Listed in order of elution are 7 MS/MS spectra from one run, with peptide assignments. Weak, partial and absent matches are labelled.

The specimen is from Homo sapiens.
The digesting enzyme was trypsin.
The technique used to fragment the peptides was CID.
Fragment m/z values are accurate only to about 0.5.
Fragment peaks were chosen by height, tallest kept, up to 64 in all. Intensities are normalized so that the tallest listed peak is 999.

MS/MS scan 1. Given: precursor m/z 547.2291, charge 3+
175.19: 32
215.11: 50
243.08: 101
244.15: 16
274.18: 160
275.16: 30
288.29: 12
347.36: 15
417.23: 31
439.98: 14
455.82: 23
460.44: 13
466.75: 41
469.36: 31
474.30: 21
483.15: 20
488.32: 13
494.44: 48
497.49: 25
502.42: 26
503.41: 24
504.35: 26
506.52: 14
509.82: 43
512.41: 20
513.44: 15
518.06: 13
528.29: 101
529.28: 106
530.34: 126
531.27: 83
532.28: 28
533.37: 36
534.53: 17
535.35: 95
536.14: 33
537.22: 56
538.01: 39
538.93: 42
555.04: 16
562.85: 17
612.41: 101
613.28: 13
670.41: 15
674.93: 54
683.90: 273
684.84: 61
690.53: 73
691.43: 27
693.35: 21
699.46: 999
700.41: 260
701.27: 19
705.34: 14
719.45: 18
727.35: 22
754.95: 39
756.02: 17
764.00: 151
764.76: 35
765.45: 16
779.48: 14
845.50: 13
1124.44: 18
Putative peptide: IEC(+71.04)DDKGDGSC(+57.02)DVR
Confidence: very likely
Formula: C62H102N20O28S2
Monoisotopic mass: 1638.6614 Da
Cleavages seen: 7 of 13
Neutral mass: 1638.665 Da
Assigned peaks:
699.46	y12²⁺
683.90	b12²⁺
274.18	y2
764.00	y13²⁺
612.41	y11²⁺
243.08	b2
537.22	b10-H2O²⁺
674.93	b12-H2O²⁺
215.11	a2
466.75	y12³⁺
754.95	y13-H2O²⁺
175.19	y1
417.23	b3
497.49	y9²⁺
474.30	b8²⁺
693.35	y6

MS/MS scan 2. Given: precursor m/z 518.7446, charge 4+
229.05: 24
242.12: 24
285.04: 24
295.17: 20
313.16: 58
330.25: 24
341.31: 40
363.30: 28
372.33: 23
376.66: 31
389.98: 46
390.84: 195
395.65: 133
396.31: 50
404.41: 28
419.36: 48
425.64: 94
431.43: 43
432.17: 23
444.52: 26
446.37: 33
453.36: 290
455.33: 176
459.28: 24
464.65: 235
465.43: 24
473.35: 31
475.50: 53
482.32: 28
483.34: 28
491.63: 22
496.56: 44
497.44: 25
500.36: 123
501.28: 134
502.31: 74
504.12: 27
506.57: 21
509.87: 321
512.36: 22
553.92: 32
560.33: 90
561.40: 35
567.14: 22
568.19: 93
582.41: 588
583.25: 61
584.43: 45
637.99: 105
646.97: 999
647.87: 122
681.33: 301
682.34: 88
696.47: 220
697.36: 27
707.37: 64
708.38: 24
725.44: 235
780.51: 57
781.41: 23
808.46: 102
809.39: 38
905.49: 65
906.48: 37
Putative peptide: unidentified
Neutral mass: 2070.949 Da

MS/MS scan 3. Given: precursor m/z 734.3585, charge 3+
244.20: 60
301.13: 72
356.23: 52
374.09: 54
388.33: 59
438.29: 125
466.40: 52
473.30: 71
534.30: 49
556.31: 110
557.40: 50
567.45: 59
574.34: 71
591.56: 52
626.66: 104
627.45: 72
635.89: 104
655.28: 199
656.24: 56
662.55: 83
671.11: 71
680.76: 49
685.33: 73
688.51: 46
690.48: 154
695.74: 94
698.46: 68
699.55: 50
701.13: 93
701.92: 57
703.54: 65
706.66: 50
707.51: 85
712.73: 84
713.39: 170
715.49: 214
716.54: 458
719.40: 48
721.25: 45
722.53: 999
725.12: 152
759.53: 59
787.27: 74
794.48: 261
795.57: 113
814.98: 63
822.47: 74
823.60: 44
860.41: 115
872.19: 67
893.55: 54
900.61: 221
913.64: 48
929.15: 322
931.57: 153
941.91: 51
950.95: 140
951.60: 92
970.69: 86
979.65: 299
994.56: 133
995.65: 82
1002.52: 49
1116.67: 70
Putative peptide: EDKESNPATINAATE(+57.02)LDTPK
Confidence: toss-up
Alternative assignments: EDKESNPATINAATELD(+57.02)TPK, long shot
The doubt is over which residue is modified.
Neutral mass: 2200.054 Da
Assigned peaks, assuming the first:
929.15	b17²⁺
979.65	b18²⁺
931.57	y8
860.41	y7
556.31	y5-NH3
635.89	b12²⁺
662.55	b13-H2O²⁺
685.33	b6-H2O
1116.67	y10
814.98	b15²⁺
244.20	y2
759.53	y6
356.23	b3-NH3
466.40	y8²⁺
557.40	y5-NH3 iso1
1002.52	y9

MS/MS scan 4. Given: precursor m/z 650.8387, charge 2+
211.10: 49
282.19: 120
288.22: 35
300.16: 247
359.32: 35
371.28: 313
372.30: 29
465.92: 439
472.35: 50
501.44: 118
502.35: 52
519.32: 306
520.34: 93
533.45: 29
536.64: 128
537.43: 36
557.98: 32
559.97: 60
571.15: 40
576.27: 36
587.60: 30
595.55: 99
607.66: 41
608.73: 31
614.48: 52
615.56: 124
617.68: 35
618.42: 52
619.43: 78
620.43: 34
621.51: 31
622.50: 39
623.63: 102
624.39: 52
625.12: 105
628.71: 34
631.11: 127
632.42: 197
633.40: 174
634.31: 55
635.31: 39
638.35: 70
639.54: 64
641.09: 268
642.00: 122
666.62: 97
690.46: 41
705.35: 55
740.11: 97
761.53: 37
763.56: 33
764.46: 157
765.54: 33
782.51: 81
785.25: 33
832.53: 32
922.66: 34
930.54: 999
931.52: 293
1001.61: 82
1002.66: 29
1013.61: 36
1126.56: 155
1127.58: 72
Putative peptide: (+27.99)-VTAAPQSVC(+57.02)ALR
Confidence: very likely
Formula: C54H93N17O18S
Monoisotopic mass: 1299.6605 Da
Cleavages seen: 8 of 11
Protein's organism: Homo sapiens
Neutral mass: 1299.663 Da
Assigned peaks:
930.54	y8
465.92	y8²⁺
371.28	b4
519.32	y4
931.52	y8 iso1
300.16	b3
764.46	b8-H2O
1126.56	b11
282.19	b3-H2O
501.44	y9²⁺
520.34	y4 iso1
1001.61	y9
782.51	b8
1127.58	b11 iso1
705.35	y6
618.42	y5
211.10	b2-H2O
1013.61	b10
359.32	y3
288.22	y2
1002.66	y9 iso1
372.30	b4 iso1

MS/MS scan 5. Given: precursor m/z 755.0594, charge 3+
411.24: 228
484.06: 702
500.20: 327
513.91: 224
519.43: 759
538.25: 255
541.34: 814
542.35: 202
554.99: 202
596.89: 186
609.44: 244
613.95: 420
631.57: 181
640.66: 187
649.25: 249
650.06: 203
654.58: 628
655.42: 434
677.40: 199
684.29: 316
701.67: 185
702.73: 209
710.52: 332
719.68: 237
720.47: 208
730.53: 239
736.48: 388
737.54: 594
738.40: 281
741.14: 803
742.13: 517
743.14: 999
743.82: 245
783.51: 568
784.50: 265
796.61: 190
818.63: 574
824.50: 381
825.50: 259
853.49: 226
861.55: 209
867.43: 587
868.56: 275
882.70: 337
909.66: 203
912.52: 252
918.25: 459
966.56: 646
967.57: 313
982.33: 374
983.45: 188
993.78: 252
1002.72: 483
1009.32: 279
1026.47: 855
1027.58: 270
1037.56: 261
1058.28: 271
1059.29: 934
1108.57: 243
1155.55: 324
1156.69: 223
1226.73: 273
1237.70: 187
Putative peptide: (+27.99)-LASEAKPAAVAAENEEIGSHIK
Confidence: very likely
Formula: C97H159N27O35
Monoisotopic mass: 2262.1492 Da
Cleavages seen: 16 of 21
Protein's organism: Homo sapiens
Neutral mass: 2262.156 Da
Assigned peaks:
1059.29	b21²⁺
1026.47	y9
541.34	y5
741.14	b15²⁺
519.43	b11²⁺
966.56	b10
654.58	y6
867.43	b9
818.63	y16²⁺
783.51	y7
1002.72	b20²⁺
918.25	y18²⁺
613.95	y11²⁺
982.33	y19²⁺
882.70	y17²⁺
500.20	b5
1155.55	y10
684.29	y20³⁺
967.57	b10 iso1
868.56	b9 iso1
1226.73	y11
1027.58	y9 iso1
784.50	y7 iso1
1037.56	b11
912.52	y8
649.25	y12²⁺
1108.57	b12
411.24	b4-H2O
513.91	y9²⁺ or y15³⁺
1156.69	y10 iso1
542.35	y5 iso1
554.99	b12²⁺
796.61	b16-H2O²⁺ or b8
1237.70	b13

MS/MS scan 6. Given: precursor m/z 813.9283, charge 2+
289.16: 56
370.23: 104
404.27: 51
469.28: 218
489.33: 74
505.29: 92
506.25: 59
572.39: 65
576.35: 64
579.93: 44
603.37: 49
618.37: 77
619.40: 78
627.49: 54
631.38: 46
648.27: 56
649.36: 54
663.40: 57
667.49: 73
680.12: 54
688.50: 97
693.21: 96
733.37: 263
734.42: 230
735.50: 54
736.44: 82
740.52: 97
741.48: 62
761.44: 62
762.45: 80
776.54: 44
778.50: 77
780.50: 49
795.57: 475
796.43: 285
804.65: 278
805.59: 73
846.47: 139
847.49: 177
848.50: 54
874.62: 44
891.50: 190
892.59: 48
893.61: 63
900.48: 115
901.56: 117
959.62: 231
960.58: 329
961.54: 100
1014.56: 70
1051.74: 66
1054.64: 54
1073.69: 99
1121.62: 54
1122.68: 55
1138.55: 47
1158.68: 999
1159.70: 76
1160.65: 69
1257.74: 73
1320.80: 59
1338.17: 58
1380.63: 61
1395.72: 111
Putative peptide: (+27.99)-GGVQVPAVDISSSLGGR
Confidence: very likely
Formula: C68H115N21O25
Monoisotopic mass: 1625.8373 Da
Cleavages seen: 9 of 16
Protein's organism: Homo sapiens
Neutral mass: 1625.842 Da
Assigned peaks:
1158.68	y12
469.28	b5
891.50	y9
1395.72	b15
370.23	b4
736.44	b8
619.40	b7-H2O
1159.70	y12 iso1
489.33	y5
1257.74	y13
576.35	y6
1320.80	b14-H2O
663.40	y7
289.16	y3
1121.62	b12-NH3
892.59	y9 iso1
1138.55	b12
776.54	y8
579.93	y12²⁺

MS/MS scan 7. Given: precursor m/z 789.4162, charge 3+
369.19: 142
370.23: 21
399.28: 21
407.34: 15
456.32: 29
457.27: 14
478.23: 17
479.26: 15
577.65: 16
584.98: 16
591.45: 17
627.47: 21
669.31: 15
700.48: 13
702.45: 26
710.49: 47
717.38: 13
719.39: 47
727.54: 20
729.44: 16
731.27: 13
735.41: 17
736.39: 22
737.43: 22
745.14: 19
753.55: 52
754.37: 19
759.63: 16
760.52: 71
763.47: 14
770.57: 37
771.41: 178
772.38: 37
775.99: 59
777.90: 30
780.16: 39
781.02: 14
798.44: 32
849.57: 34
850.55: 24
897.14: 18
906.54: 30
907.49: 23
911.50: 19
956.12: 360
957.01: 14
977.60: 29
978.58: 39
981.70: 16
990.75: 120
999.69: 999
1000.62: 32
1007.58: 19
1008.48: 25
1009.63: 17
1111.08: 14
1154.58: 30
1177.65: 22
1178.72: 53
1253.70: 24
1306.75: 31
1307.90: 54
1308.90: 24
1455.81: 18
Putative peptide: (+27.99)-DTLTSRPAQGVVTTLENVSPPR
Confidence: long shot
Neutral mass: 2365.227 Da
Assigned peaks:
999.69	b19²⁺
956.12	b18²⁺
771.41	a7
369.19	y3
990.75	b19-H2O²⁺
719.39	b14-H2O²⁺
849.57	b16²⁺
798.44	y7
1154.58	b11
906.54	b17²⁺
702.45	b6
1253.70	b12
370.23	y3 iso1
627.47	b12²⁺
1455.81	b14